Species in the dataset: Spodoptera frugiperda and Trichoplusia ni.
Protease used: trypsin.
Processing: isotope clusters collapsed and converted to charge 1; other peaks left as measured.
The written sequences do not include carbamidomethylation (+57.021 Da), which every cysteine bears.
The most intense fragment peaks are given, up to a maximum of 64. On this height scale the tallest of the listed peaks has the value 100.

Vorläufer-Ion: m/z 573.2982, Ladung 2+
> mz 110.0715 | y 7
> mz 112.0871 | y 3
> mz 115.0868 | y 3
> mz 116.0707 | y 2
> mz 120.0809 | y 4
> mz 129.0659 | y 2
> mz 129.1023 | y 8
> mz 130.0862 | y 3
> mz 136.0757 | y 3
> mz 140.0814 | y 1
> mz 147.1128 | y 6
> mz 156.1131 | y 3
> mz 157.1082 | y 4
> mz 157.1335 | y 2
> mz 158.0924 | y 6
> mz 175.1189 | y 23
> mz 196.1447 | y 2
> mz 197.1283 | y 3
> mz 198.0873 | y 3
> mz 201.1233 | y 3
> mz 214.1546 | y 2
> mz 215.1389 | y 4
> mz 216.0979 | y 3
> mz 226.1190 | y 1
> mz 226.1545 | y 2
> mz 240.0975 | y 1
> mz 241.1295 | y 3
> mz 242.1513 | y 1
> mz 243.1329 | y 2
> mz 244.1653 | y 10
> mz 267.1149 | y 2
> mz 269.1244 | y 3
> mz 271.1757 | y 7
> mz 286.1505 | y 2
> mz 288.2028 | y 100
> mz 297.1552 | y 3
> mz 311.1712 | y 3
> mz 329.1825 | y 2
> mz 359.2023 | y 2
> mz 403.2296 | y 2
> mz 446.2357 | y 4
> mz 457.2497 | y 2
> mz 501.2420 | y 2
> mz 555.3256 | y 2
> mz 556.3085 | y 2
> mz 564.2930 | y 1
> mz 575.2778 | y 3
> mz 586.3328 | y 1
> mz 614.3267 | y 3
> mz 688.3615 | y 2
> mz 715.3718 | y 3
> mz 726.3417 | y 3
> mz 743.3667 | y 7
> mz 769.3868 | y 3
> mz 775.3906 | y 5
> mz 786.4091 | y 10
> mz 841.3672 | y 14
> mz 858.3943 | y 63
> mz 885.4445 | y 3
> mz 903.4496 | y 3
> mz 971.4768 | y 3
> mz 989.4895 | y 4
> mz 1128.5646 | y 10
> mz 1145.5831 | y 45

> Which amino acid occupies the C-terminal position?
Arginine, R.

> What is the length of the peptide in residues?
Peptide length = 9 residues.

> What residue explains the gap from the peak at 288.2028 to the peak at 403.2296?
Observed 115.0268, residue mass 115.0269, matched to aspartate (D).

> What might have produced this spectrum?
REQSLEDLR
Certainty: almost certain, 99%

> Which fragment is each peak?
175.1189 y1, 288.2028 y2, 403.2296 y3, 989.4895 y8, 286.1505 b2, 501.2420 b4, 614.3267 b5, 743.3667 b6, 858.3943 b7, 971.4768 b8, 157.1082 y1-H2O, 158.0924 y1-NH3, 271.1757 y2-NH3, 269.1244 b2-NH3, 726.3417 b6-NH3, 841.3672 b7-NH3, 586.3328 a5, 715.3718 a6, 564.2930 p-H2O++, 1145.5831 p, 198.0873 int(QS-H2O), 201.1233 int(SL), 215.1389 int(LE-CO), 216.0979 int(QS), 243.1329 int(LE), 311.1712 int(QSL-H2O), 329.1825 int(QSL), 112.0871 imm(R-NH3)

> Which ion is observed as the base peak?
Assignment for m/z 288.2028: y2, i.e. the last 2 residues (LR), charge 1+.

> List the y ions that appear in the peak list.
y1, y2, y3 and y8.

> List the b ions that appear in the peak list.
b2, b4, b5, b6, b7 and b8.